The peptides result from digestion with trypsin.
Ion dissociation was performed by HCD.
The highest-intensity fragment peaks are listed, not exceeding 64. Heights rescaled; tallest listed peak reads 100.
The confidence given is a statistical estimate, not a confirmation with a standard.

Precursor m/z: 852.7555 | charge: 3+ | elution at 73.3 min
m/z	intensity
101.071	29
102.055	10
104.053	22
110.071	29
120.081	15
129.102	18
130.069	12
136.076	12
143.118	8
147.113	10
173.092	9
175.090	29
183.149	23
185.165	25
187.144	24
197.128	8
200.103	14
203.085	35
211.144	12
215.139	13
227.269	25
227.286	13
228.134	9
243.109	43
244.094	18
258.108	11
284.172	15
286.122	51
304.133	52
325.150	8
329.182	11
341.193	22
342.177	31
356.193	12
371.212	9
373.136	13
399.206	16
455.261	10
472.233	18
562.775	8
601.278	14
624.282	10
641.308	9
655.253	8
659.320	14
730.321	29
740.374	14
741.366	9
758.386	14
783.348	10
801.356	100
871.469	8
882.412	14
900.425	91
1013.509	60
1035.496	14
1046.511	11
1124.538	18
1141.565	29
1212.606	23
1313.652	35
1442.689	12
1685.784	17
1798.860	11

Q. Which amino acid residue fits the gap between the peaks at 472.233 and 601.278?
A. The spacing comes out at 129.045. That corresponds to glutamate (E), residue mass 129.043.

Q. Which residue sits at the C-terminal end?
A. Residue: lysine (K).

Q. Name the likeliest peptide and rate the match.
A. MATINQVIDQETAQLVAEEMGHK
Posterior probability: 99%

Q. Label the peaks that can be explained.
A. Imm-Q 101.071, Imm-E 102.055, Imm-M 104.053, Imm-H 110.071, y1-H2O 129.102, y1 147.113, internal AT 173.092, a2 175.090, internal TI-CO 187.144, internal TI-H2O 197.128, internal AQ 200.103, b2 203.085, internal TI 215.139, internal IN 228.134, internal NQ 243.109, internal DQ 244.094, internal QE 258.108, y2 284.172, b3-H2O 286.122, b3 304.133, internal TIN 329.182, y3 341.193, internal NQV 342.177, internal INQ 356.193, internal DQE 373.136, b4-H2O 399.206, internal INQV 455.261, y4 472.233, y10-NH3^2 562.775, y5 601.278, b6-H2O 641.308, b6 659.320, y6 730.321, b7-H2O 740.374, b7-NH3 741.366, b7 758.386, y7-H2O 783.348, y7 801.356, b8 871.469, y8-H2O 882.412, y8 900.425, y9 1013.509, y10-NH3 1124.538, y10 1141.565, y11 1212.606, y12 1313.652, y13 1442.689, y15 1685.784, y16 1798.860

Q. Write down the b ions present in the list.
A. b2, b3, b6, b7 and b8.

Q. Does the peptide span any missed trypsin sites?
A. There are none.